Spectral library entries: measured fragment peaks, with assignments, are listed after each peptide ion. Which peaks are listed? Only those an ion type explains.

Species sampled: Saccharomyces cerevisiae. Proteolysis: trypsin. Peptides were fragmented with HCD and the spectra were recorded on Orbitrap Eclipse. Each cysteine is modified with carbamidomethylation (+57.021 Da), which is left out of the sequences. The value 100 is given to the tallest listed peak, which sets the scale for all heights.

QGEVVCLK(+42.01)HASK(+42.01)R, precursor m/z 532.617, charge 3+
133.043 4 immonium C(cam)
143.118 5 immonium K(ac)
158.093 10 a2
168.077 5 b2-H2O
169.061 11 b2-NH3
175.120 49 y1
186.088 4 b2
246.128 9 int(CL-CO)
260.107 8 int(VC)
274.124 3 int(CL)
297.122 5 b3-H2O
298.105 25 b3-NH3
308.173 5 int(K(+42.01)H)
315.131 9 b3
320.681 17 y5^2
345.226 6 y2
396.190 8 b4-H2O
397.173 15 b4-NH3
405.734 24 y6^2
432.258 22 y3
444.229 12 int(CLK(+42.01))
462.277 17 y7^2
495.258 8 b5-H2O
503.295 59 y4
526.614 67 parent-H2O^3
538.274 4 b9-H2O^2
542.292 100 y8^2
591.826 84 y9^2
640.355 82 y5
655.290 8 b6-H2O
696.877 4 y11-H2O^2
705.881 9 y11^2
734.393 13 y12^2
768.373 8 b7-H2O
810.461 40 y6
923.544 19 y7
938.479 10 b8-H2O
1083.575 15 y8
1182.645 4 y9
Confidence: strong

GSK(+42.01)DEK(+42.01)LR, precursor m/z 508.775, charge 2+
117.066 3 a2
126.092 100 immonium K(ac)-NH3
143.118 7 immonium K(ac)
145.061 2 b2
158.093 6 y1-NH3
175.120 33 y1
288.204 9 y2
297.157 13 b3-H2O
315.167 2 b3
436.746 7 y6^2
458.309 9 y3
499.769 5 parent-H2O^2
569.343 3 y4-H2O
587.352 22 y4
702.379 59 y5
872.484 12 y6
Confidence: strong

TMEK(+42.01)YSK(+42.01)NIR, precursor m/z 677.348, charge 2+
126.091 41 immonium K(ac)-NH3
136.076 8 immonium Y
143.118 4 immonium K(ac)
175.119 20 y1
205.101 45 a2
215.086 4 b2-H2O
233.096 16 b2
258.145 2 int(SK(+42.01))
261.092 2 int(ME)
282.146 20 int(EK(+42.01)-H2O)
285.158 2 int(K(+42.01)N)
288.205 4 y2
300.157 14 int(EK(+42.01))
344.128 3 b3-H2O
362.139 5 b3
372.187 3 int(SK(+42.01)N)
385.218 3 y3-NH3
402.247 10 y3
431.198 4 int(MEK(+42.01))
496.781 4 y7^2
532.244 9 b4
572.353 12 y4
659.385 60 y5
668.344 3 parent-H2O^2
805.423 3 y6-NH3
822.449 100 y6
992.555 43 y7
1103.594 8 y8-H2O
1121.597 67 y8
1252.648 4 y9
Confidence: strong

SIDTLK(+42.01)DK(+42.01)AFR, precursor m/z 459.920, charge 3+
120.081 5 immonium F
126.092 32 immonium K(ac)-NH3
143.118 2 immonium K(ac)
158.093 3 y1-NH3
173.129 100 a2
175.120 16 y1
187.145 7 int(TL-CO)
189.088 10 int(DT-CO)
197.129 1 int(TL-H2O)
199.072 6 int(DT-H2O)
201.124 12 b2
214.156 1 int(K(+42.01)A-CO)
215.140 2 int(TL)
217.083 10 int(DT)
229.120 1 int(ID)
242.151 1 int(K(+42.01)A)
282.170 1 y4^2
284.198 4 int(LK(+42.01))
286.141 7 int(K(+42.01)D)
305.162 3 y2-NH3
312.157 8 int(IDT-H2O)
316.152 4 b3
322.189 15 y2
330.167 2 int(IDT)
357.178 2 int(DK(+42.01)A)
376.200 2 y3-NH3
385.246 1 int(TLK(+42.01))
393.226 23 y3
399.189 4 b4-H2O
399.225 3 int(LK(+42.01)D)
415.731 1 y6-H2O^2
417.199 4 b4
424.736 9 y6^2
456.247 3 int(K(+42.01)DK(+42.01))
481.279 6 y7^2
500.273 2 int(DTLK(+42.01))
512.272 2 b5-H2O
527.286 2 int(K(+42.01)DK(+42.01)A)
546.305 1 y4-NH3
563.331 25 y4
580.315 3 y9-H2O^2
660.348 3 y5-H2O
661.337 2 y5-NH3
678.358 64 y5
830.452 2 y6-H2O
848.464 54 y6
961.548 15 y7
Confidence: strong